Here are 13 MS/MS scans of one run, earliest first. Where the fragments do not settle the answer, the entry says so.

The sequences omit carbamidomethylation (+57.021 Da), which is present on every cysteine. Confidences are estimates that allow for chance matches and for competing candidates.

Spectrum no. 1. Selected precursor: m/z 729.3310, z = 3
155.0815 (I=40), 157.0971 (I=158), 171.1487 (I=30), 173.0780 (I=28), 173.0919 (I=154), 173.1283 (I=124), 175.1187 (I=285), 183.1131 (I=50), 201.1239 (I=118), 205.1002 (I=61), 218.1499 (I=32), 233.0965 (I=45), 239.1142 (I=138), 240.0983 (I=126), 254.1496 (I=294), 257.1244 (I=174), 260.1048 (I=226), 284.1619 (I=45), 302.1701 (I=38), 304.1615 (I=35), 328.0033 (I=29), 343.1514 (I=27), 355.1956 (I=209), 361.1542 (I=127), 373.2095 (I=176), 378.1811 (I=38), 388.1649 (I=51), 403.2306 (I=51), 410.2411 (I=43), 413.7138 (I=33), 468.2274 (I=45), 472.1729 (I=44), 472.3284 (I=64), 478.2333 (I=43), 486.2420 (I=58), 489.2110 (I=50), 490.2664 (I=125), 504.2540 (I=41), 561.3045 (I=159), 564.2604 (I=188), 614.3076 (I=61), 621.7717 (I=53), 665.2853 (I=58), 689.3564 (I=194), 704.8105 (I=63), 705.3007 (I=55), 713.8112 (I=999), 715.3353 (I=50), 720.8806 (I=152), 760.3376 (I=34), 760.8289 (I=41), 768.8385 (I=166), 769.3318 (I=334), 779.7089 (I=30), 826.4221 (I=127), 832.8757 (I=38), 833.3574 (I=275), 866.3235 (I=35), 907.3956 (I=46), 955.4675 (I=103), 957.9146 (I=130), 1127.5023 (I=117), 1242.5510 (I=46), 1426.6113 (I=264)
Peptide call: ATVTMQQPSDGDEHQASVER
Match confidence: 99%
Alternative assignments: nothing close
PTMs: none; Precursor mass error: +0.3 ppm
Marked peaks: 713.8112 is y13++, 769.3318 is y14-NH3++, 254.1496 is b3-H2O+, 175.1187 is y1+, 833.3574 is y15-NH3++, 1426.6113 is y13+, 260.1048 is int. MQ, 355.1956 is b4-H2O+, 689.3564 is y6+, 564.2604 is y10++, 373.2095 is b4+, 257.1244 is int. QQ, 768.8385 is y14-H2O++, 561.3045 is y5+, 173.0919 is b2+, 957.9146 is y17++, 826.4221 is y7+, 361.1542 is int. TMQ, 490.2664 is y4+, 173.1283 is int. TV-CO, 201.1239 is int. TV, 1127.5023 is y10+, 955.4675 is y8+, 704.8105 is y13-H2O++, 614.3076 is b6-H2O+, 205.1002 is int. TM-CO, 665.2853 is y12++, 486.2420 is b5-H2O+, 705.3007 is y13-NH3++, 621.7717 is y11++, 388.1649 is int. MQQ, 403.2306 is y3+, 489.2110 is int. TMQQ, 183.1131 is int. TV-H2O, 907.3956 is y16++, 1242.5510 is y11+, 233.0965 is int. TM, 284.1619 is int. TVT-H2O, 478.2333 is y8++, 504.2540 is b5+, 155.0815 is b2-H2O+, 302.1701 is int. TVT, 832.8757 is y15-H2O++, 304.1615 is y2+, 413.7138 is y7++

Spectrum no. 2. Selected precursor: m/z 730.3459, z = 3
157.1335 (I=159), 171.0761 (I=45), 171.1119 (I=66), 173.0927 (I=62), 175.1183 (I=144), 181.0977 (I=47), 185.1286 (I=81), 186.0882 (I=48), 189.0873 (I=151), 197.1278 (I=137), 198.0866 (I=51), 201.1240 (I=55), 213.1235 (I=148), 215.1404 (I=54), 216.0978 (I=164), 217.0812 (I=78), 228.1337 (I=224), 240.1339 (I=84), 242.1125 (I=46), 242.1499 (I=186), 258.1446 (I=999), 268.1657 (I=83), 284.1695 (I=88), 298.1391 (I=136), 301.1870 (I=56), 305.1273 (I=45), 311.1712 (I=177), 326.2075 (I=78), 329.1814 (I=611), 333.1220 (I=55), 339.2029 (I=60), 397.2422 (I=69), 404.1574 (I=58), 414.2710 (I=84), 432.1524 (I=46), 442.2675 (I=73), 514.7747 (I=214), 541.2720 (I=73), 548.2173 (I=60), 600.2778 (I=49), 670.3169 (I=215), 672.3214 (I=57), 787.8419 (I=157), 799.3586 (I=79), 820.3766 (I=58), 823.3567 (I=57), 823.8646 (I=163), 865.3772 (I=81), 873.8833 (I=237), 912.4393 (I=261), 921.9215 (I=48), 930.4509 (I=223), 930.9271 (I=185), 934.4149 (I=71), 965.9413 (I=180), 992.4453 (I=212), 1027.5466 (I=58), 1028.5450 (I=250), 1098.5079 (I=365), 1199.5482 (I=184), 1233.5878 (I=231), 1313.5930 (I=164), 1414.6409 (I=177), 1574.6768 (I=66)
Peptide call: SGLALTACTNTGELEEQEHK at M+1
Match confidence: 99%
Alternative assignments: nothing close
PTMs: only the fixed ones
Marked peaks: 258.1446 is b3+, 329.1814 is b4+, 1098.5079 is y9+, 912.4393 is y7+, 873.8833 is y15++, 670.3169 is y5+, 242.1499 is int. GLA, 1199.5482 is y10+, 965.9413 is y17++, 311.1712 is b4-H2O+, 1414.6409 is y12+, 1313.5930 is y11+, 216.0978 is int. TN, 823.8646 is y14++ M+1, 157.1335 is int. LA-CO, 787.8419 is y13++, 197.1278 is int. LT-H2O, 284.1695 is y2+, 240.1339 is b3-H2O+, 414.2710 is a5+, 185.1286 is int. LA, 865.3772 is y15-NH3++, 799.3586 is y6+, 541.2720 is y4+, 442.2675 is b5+, 171.1119 is int. GL, 1574.6768 is y13+, 173.0927 is int. TA, 823.3567 is y14++, 301.1870 is a4+, 333.1220 is int. TAC, 215.1404 is int. LT, 198.0866 is int. TN-H2O, 600.2778 is y10++, 921.9215 is y16-NH3++

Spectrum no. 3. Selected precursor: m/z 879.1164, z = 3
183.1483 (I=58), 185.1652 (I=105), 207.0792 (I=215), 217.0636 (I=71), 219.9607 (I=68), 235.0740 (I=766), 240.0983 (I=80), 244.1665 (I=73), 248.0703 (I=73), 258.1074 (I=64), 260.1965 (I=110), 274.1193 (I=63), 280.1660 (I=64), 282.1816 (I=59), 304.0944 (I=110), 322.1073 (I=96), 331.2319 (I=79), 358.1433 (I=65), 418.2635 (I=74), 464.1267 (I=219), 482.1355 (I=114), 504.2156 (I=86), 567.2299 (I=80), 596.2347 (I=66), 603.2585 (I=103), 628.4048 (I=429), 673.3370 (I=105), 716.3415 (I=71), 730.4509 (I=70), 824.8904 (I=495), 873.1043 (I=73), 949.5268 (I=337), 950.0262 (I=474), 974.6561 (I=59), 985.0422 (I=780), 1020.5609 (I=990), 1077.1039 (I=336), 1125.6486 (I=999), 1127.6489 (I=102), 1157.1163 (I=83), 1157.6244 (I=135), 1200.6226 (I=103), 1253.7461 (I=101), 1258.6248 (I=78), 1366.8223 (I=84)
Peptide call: M(ox)SSCLAAGNTCVLKPAEVTPLSALK at M+1
Match confidence: 99%
Alternative assignments: nothing close
PTMs: oxidation on M1
Marked peaks: 1125.6486 is y11+, 1020.5609 is y20++, 985.0422 is y19++, 235.0740 is b2+, 950.0262 is y18++ M+1, 628.4048 is y6+, 949.5268 is y18++, 1077.1039 is y21++, 464.1267 is b4-H2O+, 207.0792 is a2+, 1157.6244 is y22++ M+1, 482.1355 is b4+, 260.1965 is y2+, 304.0944 is b3-H2O+, 1200.6226 is y23++, 1253.7461 is y12+, 322.1073 is b3+, 1366.8223 is y13+, 1157.1163 is y22++, 331.2319 is y3+, 418.2635 is y4+, 248.0703 is int. SC, 873.1043 is parent-NH3+++, 217.0636 is b2-H2O+, 258.1074 is b3-CH4SO+, 274.1193 is int. CL

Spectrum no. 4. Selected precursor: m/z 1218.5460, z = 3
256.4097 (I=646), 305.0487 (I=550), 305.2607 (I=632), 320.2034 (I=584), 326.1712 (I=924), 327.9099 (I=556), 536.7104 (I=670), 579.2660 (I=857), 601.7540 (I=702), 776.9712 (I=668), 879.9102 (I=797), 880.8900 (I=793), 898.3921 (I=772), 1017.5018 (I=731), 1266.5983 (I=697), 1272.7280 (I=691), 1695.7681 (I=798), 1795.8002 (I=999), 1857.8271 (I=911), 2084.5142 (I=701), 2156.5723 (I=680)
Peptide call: YVSAGENPKAPVEADDDVPDLVENFDEASKDEST at M+1
Match confidence: 60%
Alternative assignments: nothing close
Marked peaks: 1795.8002 is y16+, 326.1712 is int. PVE, 1857.8271 is b18+, 579.2660 is y5+, 1695.7681 is y32++, 879.9102 is b17++, 898.3921 is y16++, 1017.5018 is b10+

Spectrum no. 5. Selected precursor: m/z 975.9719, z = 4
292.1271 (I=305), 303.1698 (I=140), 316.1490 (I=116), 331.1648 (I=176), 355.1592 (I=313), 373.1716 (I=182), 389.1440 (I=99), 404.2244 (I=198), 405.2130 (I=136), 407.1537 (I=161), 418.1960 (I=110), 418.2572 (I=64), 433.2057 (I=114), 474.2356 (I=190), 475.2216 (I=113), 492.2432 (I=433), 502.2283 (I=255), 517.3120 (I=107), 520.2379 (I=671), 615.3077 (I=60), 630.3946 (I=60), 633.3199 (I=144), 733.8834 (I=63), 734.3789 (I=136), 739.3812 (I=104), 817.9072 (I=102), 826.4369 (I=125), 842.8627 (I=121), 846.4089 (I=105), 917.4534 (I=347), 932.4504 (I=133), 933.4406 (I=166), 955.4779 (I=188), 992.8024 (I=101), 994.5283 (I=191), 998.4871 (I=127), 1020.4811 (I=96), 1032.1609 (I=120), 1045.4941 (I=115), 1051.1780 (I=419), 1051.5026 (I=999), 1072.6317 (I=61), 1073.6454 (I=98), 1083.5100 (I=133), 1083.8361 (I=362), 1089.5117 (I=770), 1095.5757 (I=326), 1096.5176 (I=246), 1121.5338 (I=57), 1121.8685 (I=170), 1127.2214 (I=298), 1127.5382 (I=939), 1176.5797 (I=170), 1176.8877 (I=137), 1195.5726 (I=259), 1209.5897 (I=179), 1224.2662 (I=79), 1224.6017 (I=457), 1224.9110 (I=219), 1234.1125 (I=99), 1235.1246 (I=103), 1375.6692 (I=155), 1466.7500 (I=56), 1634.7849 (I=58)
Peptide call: DLSGFIDGTENPADDESRTEVAINKETGGSYLITQR at M+2
Match confidence: 95%
Alternative assignments: nothing close
PTMs: none
Marked peaks: 1089.5117 is y30+++, 520.2379 is b5+, 1224.6017 is y11+, 492.2432 is a5+, 1051.1780 is y29+++, 917.4534 is y25+++, 1095.5757 is y10+, 355.1592 is b4-H2O+, 292.1271 is int. SGF, 1127.2214 is y31+++, 502.2283 is b5-H2O+, 404.2244 is y3+, 994.5283 is y9+, 955.4779 is y26+++, 373.1716 is b4+, 1375.6692 is y25++, 633.3199 is b6+, 405.2130 is int. LSGF, 734.3789 is y13++ M+1, 998.4871 is y27+++, 1032.1609 is y28+++, 316.1490 is b3+, 433.2057 is int. GFID, 517.3120 is y4+, 1234.1125 is y22++, 1224.2662 is y34+++, 733.8834 is y13++, 630.3946 is y5+, 615.3077 is b6-H2O+, 1466.7500 is y13+

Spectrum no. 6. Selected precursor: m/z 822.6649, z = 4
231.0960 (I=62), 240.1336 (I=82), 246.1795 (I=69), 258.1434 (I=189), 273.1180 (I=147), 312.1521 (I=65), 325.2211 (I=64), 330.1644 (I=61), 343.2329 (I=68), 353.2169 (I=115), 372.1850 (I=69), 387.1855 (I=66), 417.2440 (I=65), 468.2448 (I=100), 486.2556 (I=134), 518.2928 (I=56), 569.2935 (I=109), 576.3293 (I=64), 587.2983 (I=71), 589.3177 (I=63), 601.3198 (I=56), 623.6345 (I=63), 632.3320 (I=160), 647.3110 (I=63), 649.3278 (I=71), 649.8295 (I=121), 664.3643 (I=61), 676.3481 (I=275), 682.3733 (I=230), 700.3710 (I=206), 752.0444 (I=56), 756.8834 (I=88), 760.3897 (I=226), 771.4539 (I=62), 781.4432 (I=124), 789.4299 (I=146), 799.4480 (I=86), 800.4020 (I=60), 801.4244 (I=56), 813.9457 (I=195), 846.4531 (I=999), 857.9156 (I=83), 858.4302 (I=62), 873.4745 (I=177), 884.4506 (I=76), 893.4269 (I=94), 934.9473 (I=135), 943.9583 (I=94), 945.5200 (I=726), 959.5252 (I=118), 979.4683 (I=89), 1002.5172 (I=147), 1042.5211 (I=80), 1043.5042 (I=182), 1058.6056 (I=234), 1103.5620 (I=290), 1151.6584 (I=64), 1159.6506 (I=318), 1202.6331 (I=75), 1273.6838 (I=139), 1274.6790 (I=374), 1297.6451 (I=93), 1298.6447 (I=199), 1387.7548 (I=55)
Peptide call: LQDAVSMLQEAVNNM(ox)INRPQWVPASWVSS at M+1
Match confidence: 30%
Alternative assignments: NQSTRQSATQRPRMVAPPSYNTALNEITR (15%); LQDAVSM(ox)LQEAVNNMINRPQWVPASWVSS at M+1 (10%)
Marked peaks (first sequence): 700.3710 is y12++, 1042.5211 is y18-NH3++, 858.4302 is b8+

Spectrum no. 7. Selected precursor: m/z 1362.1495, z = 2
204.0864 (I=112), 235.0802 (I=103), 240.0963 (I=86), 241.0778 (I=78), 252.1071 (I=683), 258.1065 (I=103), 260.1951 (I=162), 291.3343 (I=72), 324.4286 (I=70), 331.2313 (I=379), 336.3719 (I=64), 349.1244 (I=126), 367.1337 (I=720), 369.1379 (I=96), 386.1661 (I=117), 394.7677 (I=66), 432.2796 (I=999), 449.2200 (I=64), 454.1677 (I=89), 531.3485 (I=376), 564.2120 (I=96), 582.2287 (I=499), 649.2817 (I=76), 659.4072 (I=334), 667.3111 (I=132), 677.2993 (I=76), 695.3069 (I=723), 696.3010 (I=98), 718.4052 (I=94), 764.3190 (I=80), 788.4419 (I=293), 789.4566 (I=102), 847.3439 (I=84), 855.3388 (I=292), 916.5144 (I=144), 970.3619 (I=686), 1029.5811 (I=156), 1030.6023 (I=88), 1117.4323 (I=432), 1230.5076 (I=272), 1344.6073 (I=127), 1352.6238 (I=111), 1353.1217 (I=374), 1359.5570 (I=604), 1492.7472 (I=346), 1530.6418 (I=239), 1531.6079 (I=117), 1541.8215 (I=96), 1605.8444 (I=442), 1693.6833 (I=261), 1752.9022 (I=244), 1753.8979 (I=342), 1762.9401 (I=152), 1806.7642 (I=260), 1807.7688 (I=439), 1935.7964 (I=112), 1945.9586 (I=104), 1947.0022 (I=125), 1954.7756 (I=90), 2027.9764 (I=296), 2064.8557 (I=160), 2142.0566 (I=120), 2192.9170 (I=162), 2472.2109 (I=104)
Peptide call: HNDSQLCDFLEGNYLQEQVTAIK at M+1
Match confidence: 99%
Alternative assignments: nothing close
PTMs: only the fixed ones
Marked peaks: 432.2796 is y4+, 695.3069 is b6+, 367.1337 is b3+, 970.3619 is b8+, 252.1071 is b2+, 1359.5570 is b11+, 582.2287 is b5+, 1605.8444 is y14+, 1807.7688 is b15+ M+1, 1117.4323 is b9+, 331.2313 is y3+, 531.3485 is y5+, 1353.1217 is parent-NH3++, 1492.7472 is y13+, 1753.8979 is y15+ M+1, 659.4072 is y6+, 2027.9764 is y17+, 788.4419 is y7+, 855.3388 is b7+, 1230.5076 is b10+, 1693.6833 is b14+, 1806.7642 is b15+, 1752.9022 is y15+, 1530.6418 is b13+, 260.1951 is y2+, 1029.5811 is y9+, 916.5144 is y8+, 667.3111 is a6+, 349.1244 is b3-H2O+, 386.1661 is int. QEQ, 1352.6238 is parent-H2O++, 235.0802 is b2-NH3+, 258.1065 is int. QE, 564.2120 is b5-H2O+, 454.1677 is b4+, 240.0963 is int. QE-H2O, 847.3439 is b14++, 677.2993 is b6-H2O+

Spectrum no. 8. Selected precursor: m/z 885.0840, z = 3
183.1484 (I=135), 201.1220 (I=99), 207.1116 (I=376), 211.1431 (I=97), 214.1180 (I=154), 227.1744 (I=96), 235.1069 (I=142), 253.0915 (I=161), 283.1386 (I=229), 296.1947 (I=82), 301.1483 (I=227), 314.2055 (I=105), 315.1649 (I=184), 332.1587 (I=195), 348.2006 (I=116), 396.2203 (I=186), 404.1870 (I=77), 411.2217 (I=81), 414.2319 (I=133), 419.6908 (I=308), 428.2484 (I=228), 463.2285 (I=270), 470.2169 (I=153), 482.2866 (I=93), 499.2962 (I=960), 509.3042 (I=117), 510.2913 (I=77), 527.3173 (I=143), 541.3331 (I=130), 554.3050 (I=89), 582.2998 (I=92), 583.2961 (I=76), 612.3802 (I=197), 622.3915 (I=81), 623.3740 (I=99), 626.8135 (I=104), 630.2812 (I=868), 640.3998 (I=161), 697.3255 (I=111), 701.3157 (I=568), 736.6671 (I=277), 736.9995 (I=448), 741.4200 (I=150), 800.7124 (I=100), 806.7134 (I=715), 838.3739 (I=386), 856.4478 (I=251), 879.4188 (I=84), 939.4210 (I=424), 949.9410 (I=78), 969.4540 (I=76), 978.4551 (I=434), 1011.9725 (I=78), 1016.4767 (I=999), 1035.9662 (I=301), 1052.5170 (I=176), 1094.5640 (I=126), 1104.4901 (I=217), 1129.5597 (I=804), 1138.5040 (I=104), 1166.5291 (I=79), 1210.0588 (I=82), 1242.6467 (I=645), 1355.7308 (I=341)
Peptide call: SFPLHDGPSEFGESLLTHAPENDR at M+1
Match confidence: 99%
Alternative assignments: nothing close
PTMs: none
Marked peaks: 630.2812 is y5+, 806.7134 is y22+++, 701.3157 is y6+, 978.4551 is y18++, 939.4210 is y8+, 838.3739 is y7+, 207.1116 is a2+, 419.6908 is y7++, 1035.9662 is y19++, 463.2285 is int. PLHD, 1104.4901 is y20++, 332.1587 is b3+, 470.2169 is y8++, 235.1069 is b2+, 348.2006 is int. PLH, 697.3255 is b6+, 314.2055 is int. SLL, 626.8135 is y11++, 582.2998 is b5+, 554.3050 is a5+, 296.1947 is int. SLL-H2O, 1011.9725 is b19++, 949.9410 is y17++, 404.1870 is y3+, 583.2961 is y10++, 969.4540 is y18-H2O++

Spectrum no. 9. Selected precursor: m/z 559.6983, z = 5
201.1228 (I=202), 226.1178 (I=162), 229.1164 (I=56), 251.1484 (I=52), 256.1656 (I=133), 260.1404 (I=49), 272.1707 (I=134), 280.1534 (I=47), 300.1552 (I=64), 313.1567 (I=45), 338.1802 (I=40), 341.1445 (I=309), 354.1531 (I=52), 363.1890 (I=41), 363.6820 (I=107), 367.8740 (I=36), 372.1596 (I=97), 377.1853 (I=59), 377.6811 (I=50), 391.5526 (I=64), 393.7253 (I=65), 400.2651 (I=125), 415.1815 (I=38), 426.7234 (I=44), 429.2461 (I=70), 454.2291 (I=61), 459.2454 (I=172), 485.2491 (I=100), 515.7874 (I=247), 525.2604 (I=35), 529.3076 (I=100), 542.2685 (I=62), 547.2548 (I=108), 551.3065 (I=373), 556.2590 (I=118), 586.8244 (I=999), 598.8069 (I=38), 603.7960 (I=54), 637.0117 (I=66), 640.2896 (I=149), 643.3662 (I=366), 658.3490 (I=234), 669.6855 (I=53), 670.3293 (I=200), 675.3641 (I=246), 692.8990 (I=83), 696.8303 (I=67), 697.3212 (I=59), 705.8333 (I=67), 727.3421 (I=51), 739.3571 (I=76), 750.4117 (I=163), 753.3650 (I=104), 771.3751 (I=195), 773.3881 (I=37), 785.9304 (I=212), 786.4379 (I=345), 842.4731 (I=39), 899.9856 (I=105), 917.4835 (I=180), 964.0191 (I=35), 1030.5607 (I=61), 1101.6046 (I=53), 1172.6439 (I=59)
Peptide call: FSHLGQTPQDIADVIAALMKEEKPR
Match confidence: 75%
Alternative assignments: nothing close
Marked peaks: 586.8244 is y10++, 551.3065 is y9++, 643.3662 is y11++, 786.4379 is y6+, 341.1445 is int. PQD, 515.7874 is y8++, 675.3641 is y18+++, 658.3490 is y5+, 785.9304 is y14++, 201.1228 is int. DI-CO, 670.3293 is b6+, 771.3751 is b7+, 917.4835 is y7+, 459.2454 is y7++, 750.4117 is y13++, 226.1178 is int. PQ, 640.2896 is int. PQDIAD, 272.1707 is y2+, 256.1656 is int. IAA, 400.2651 is y3+, 556.2590 is b10++, 547.2548 is b10-H2O++, 899.9856 is y16++, 753.3650 is b7-H2O+, 529.3076 is y4+, 485.2491 is b4+, 692.8990 is y12++, 429.2461 is y11+++, 696.8303 is b13-H2O++, 705.8333 is b13++, 393.7253 is y6++, 300.1552 is int. DIA, 391.5526 is y10+++, 542.2685 is b5+, 454.2291 is int. PQDI, 1030.5607 is y8+, 377.1853 is b7-H2O++, 1172.6439 is y10+, 697.3212 is b13-NH3++, 229.1164 is int. DI, 603.7960 is b11-H2O++, 1101.6046 is y9+, 251.1484 is int. HL, 354.1531 is b3-H2O+, 377.6811 is b7-NH3++, 260.1404 is int. MK, 338.1802 is int. SHL, 842.4731 is y15++, 415.1815 is int. DIAD, 367.8740 is y9+++, 964.0191 is y17++

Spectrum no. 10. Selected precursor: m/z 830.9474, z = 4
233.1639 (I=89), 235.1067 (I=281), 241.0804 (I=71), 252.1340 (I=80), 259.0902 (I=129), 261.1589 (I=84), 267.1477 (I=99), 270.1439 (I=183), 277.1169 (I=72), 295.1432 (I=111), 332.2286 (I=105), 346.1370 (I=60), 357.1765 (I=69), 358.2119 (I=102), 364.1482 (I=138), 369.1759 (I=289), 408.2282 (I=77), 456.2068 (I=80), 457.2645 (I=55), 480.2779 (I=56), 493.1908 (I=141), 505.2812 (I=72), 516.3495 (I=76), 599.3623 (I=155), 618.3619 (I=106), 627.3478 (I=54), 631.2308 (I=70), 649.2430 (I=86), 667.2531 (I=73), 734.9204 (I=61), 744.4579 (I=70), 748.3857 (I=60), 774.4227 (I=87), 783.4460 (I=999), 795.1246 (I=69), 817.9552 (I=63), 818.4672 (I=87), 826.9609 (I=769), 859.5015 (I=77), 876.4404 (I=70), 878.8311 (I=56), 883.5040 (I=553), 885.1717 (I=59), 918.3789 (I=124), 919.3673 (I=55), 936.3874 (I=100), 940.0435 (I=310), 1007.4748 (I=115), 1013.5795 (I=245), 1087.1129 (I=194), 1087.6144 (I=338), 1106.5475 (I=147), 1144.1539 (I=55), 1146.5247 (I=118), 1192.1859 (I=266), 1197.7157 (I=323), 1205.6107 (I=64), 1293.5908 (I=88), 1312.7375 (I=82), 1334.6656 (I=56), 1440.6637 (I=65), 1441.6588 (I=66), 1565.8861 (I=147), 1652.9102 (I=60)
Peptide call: SFEESSPATPIFFILSPGVDPLKDVEALGKK at M+2
Match confidence: 99%
Alternative assignments: nothing close
PTMs: none
Marked peaks: 783.4460 is y15++, 826.9609 is y16++, 883.5040 is y17++, 1087.6144 is y20++ M+1, 1197.7157 is y11+, 940.0435 is y18++, 369.1759 is int. PGVD, 235.1067 is b2+, 1192.1859 is y22++, 1013.5795 is y19++, 1087.1129 is y20++, 270.1439 is int. PAT, 599.3623 is y11++, 1565.8861 is y15+, 493.1908 is b4+, 364.1482 is b3+, 259.0902 is int. EE, 918.3789 is b9-H2O+, 1146.5247 is b11+, 295.1432 is int. FF, 618.3619 is int. PIFFI, 332.2286 is y3+, 358.2119 is int. PIF, 936.3874 is b9+, 267.1477 is int. FF-CO, 233.1639 is int. IF-CO, 1293.5908 is b12+, 649.2430 is b6-H2O+, 261.1589 is int. IF, 1312.7375 is y12+, 252.1340 is int. PAT-H2O, 408.2282 is int. IFF, 516.3495 is y5+, 667.2531 is b6+, 505.2812 is int. PIFF, 277.1169 is int. FE, 241.0804 is int. EE-H2O, 744.4579 is y7+, 357.1765 is int. SPAT, 795.1246 is y22+++, 1441.6588 is b13+ M+1, 1440.6637 is b13+, 817.9552 is y16-H2O++, 734.9204 is y14++, 1652.9102 is y16+, 346.1370 is b3-H2O+, 480.2779 is int. PATPI, 627.3478 is int. PATPIF

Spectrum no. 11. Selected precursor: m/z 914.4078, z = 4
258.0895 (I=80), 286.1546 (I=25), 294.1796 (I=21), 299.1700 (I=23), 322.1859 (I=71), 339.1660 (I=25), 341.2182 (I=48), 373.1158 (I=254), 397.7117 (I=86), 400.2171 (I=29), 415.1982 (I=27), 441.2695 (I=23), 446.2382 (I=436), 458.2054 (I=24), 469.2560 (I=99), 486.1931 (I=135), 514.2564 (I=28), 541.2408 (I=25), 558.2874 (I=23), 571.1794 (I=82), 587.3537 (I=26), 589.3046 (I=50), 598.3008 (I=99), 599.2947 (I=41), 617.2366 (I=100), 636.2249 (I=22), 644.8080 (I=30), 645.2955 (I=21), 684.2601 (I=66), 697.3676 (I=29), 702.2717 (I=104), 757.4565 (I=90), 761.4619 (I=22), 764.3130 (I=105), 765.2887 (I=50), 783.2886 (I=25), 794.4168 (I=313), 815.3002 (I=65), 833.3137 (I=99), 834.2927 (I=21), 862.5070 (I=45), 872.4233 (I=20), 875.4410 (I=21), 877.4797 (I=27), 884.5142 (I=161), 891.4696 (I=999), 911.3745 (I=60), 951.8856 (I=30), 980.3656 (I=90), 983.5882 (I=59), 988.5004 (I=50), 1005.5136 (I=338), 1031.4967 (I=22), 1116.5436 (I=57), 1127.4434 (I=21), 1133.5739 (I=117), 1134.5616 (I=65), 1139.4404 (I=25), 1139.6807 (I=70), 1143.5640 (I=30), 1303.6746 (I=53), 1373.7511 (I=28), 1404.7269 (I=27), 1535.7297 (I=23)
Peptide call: SEPCDLMFFGSDDNFENIMTGLQNPPVEFFR at M+1
Match confidence: 85%
Alternative assignments: nothing close
PTMs: only the fixed ones
Marked peaks: 891.4696 is y7+, 446.2382 is y7++, 1005.5136 is y8+, 794.4168 is y6+, 373.1158 is int. PCD, 1133.5739 is y9+, 764.3130 is int. PCDLMF, 702.2717 is b6+, 617.2366 is int. PCDLM, 469.2560 is y3+, 598.3008 is y4+, 833.3137 is b7+, 397.7117 is y6++, 571.1794 is b5-H2O+, 258.0895 is int. PC, 322.1859 is y2+, 684.2601 is b6-H2O+, 815.3002 is b7-H2O+, 1116.5436 is y9-NH3+, 1303.6746 is y11+, 988.5004 is y8-NH3+, 400.2171 is int. TGLQ, 697.3676 is y5+, 1404.7269 is y12+, 299.1700 is int. GLQ, 558.2874 is y9-H2O++, 1127.4434 is b9+, 294.1796 is int. PPV

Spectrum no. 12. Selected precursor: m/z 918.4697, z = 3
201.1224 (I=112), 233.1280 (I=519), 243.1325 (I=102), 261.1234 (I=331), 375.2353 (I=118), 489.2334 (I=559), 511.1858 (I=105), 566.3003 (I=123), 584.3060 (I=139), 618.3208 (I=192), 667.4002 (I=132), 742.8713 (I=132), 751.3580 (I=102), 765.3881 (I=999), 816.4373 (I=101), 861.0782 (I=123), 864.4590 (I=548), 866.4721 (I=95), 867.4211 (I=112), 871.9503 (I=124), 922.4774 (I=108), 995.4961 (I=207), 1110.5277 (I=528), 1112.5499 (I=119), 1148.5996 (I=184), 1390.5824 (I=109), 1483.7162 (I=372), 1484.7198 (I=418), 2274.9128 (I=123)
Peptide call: GTNPTIELLSELPYLDMVFNESLR at M+2
Match confidence: 90%
Alternative assignments: nothing close
PTMs: none
Marked peaks: 765.3881 is y6+, 489.2334 is int. PYLD, 864.4590 is y7+, 1110.5277 is y9+, 233.1280 is int. PY-CO, 1484.7198 is y12+ M+1, 1483.7162 is y12+, 261.1234 is int. PY, 995.4961 is y8+, 618.3208 is y5+, 584.3060 is b6+, 667.4002 is int. PTIELL, 566.3003 is b6-H2O+, 375.2353 is y3+, 201.1224 is int. LS, 922.4774 is b9-NH3+, 243.1325 is int. IE

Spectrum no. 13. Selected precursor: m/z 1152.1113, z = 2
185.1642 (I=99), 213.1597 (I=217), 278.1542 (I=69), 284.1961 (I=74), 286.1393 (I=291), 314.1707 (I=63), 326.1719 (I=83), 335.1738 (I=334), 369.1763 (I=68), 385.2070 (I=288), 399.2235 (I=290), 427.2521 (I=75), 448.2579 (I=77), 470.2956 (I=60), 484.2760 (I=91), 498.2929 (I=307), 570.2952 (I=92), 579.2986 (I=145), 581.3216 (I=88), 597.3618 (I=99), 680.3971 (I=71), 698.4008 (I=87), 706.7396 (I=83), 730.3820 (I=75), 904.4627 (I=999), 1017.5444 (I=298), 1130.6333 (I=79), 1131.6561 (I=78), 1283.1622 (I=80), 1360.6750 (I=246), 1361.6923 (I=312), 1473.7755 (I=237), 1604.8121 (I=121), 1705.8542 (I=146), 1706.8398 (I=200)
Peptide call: IVVDAVTMLDDLLPLDMIGMK at M+1
Match confidence: 99%
Alternative assignments: nothing close
PTMs: none
Marked peaks: 904.4627 is y8+, 335.1738 is y3+, 498.2929 is b5+, 1017.5444 is y9+, 286.1393 is int. VDA, 385.2070 is int. VVDA, 1360.6750 is y12+, 1473.7755 is y13+, 213.1597 is b2+, 1705.8542 is y15+, 579.2986 is y5+, 1604.8121 is y14+, 185.1642 is a2+, 597.3618 is b6+, 570.2952 is int. PLDMI, 698.4008 is b7+, 326.1719 is int. PLD, 1130.6333 is y10+, 448.2579 is y4+, 427.2521 is b4+, 680.3971 is b7-H2O+, 278.1542 is y2+, 314.1707 is int. VVD, 470.2956 is a5+

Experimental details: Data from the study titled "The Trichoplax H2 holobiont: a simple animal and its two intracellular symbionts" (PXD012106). The sample was taken from Trichoplax sp. H2. Metaproteomics of whole Trichoplax H2 animals hosting two intracellular bacterial symbionts. Pooled samples of 10 or 30 individuals were analysed to characterise symbiont physiology. No experimental contrast between conditions is designed. Protease: trypsin. Instrument and fragmentation method: Q Exactive, HCD.